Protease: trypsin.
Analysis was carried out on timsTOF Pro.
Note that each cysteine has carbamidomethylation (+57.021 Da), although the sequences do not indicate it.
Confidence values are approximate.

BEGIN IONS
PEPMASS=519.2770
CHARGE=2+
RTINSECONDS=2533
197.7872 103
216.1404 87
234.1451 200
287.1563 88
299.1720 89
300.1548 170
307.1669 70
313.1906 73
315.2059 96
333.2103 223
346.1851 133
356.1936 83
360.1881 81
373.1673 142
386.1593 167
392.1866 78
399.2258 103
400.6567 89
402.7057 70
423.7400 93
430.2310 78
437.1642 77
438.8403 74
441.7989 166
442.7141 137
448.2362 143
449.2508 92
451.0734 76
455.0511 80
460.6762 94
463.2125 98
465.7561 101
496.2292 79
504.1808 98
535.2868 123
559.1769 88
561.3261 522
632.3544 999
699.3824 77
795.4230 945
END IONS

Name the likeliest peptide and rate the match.
ELYAIDVSK [99%]

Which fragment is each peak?
632.3544 y6
795.4230 y7
561.3261 y5
333.2103 y3
234.1451 y2
300.1548 int AID
448.2362 y4
463.2125 int YAID
315.2059 y3-H2O
430.2310 y4-H2O